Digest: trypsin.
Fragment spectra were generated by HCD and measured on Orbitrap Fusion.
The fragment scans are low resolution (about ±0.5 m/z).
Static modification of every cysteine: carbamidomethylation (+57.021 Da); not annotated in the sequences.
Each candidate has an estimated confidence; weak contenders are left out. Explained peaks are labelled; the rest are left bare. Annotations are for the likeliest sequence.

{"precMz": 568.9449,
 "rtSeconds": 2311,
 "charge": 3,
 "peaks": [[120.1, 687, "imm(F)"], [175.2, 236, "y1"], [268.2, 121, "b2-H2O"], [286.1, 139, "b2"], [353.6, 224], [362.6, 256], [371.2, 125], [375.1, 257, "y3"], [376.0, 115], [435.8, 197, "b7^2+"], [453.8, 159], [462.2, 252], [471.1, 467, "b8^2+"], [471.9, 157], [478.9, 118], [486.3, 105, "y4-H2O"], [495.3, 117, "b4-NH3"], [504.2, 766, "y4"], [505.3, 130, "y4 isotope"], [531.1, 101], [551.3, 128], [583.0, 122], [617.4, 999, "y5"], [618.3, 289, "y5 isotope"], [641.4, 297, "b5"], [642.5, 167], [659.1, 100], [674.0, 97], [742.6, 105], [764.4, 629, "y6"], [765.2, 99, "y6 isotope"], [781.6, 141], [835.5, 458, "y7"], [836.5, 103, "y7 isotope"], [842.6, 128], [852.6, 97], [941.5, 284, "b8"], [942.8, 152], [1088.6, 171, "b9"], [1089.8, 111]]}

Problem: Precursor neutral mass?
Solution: Result 1703.813 Da; calc: (m/z − 1.00728) × 3.

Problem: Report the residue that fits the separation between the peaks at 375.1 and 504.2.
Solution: The gap equals 129.1 and corresponds to glutamate (E), which has a residue mass of 129.0.

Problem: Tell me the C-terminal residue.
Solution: Residue: arginine (R).

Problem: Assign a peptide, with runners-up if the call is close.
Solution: {"ERPEETQAFIEAER": "99%"}

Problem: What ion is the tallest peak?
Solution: The m/z 617.4 peak is y5, meaning the last 5 residues (IEAER), charge 1+.